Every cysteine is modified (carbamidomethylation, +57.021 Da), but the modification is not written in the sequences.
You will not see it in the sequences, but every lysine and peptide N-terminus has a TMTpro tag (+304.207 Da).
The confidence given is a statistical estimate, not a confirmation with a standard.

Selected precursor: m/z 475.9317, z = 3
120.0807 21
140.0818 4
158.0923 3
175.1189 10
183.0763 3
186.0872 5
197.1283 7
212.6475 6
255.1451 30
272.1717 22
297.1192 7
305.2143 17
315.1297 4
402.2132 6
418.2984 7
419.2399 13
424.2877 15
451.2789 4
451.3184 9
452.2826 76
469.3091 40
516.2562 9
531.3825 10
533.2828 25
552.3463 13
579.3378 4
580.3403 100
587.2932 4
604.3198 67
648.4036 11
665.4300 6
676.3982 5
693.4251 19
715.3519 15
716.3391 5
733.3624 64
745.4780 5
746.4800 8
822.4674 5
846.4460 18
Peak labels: 580.3403 (b2), 452.2826 (b1), 604.3198 (y5), 733.3624 (y6), 255.1451 (y2-NH3), 533.2828 (y4), 272.1717 (y2), 120.0807 (imm(F)), 693.4251 (b3), 846.4460 (y7), 305.2143 (whole tag), 424.2877 (a1), 715.3519 (y6-H2O), 552.3463 (a2), 419.2399 (y3), 175.1189 (y1), 516.2562 (y4-NH3), 297.1192 (EAN-H2O internal), 402.2132 (y3-NH3), 665.4300 (a3), 186.0872 (AN internal), 716.3391 (y6-NH3), 822.4674 (b4), 676.3982 (b3-NH3), 315.1297 (EAN internal), 587.2932 (y5-NH3), 158.0923 (y1-NH3)
Peptide matches:
1. FQIEANFPR: 99%
Chemical formula: C60[13C]7H101N15[15N]2O17
Explained intensity: 83%
Cleavages seen: 8 of 8
Neutral mass: 1424.773 Da
Residues the ladder does not order: none

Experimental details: Taxon: Rattus norvegicus. Sample details: material: hippocampus; time: young adult (8 weeks old at start); tmt mix: ethanol gavage and water gavage rats; fraction: 8. Cleaved with trypsin. The instrument was Q Exactive HF.